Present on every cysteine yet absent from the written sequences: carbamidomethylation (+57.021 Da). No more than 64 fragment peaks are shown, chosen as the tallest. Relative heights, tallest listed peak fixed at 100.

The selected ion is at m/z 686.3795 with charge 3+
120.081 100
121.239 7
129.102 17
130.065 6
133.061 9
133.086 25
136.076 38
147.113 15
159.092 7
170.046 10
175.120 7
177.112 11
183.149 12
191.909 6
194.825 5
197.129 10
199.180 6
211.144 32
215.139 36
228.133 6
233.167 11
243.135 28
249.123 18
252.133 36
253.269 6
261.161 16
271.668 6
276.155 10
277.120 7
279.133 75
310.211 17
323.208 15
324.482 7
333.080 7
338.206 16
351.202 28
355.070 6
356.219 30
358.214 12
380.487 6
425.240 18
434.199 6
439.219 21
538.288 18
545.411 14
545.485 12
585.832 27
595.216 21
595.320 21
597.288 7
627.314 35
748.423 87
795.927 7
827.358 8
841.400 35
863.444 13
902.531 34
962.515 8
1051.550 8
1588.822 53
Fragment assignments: 147.113: y1+ +K, 276.155: y2+ +E, 439.219: y3+ +Y, 538.288: y4+ +V, 748.423: y6+ +PL, 863.444: y7+ +D, 962.515: y8+ +V, 1588.822: y14+, 243.135: b2+ +EI, 356.219: b3+ +L, 129.102: y1-H2O+, 338.206: b3-H2O+, 215.139: a2+, 183.149: internal LP-CO, 211.144: internal LP, 249.123: internal FE-CO, 252.133: internal PPG, 277.120: internal FE, 310.211: internal PLV, 351.202: internal PPGV, 425.240: internal VDPL, 627.314: internal PPGVFE, 120.081: imm(F), 136.076: imm(Y)
Candidate sequences:
  EILLPPGVFEVDPLVYEK: 99%
Elemental formula: C99H153N19O28
Precursor error: +1.7 ppm
Bonds covered: 10 of 17
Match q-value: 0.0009
Protein's organism: Trypanosoma brucei
Order taken from the database: E1-I2, P5-E10, P13-L14

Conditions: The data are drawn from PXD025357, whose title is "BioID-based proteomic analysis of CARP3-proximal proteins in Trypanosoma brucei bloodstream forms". Sample: Trypanosoma brucei. Sample conditions: material: cells; time: bloodstream form. The peptides come from proteins digested with trypsin. Source instrument: Q Exactive. Fragments with a clear isotope pattern were recalculated as singly charged ions.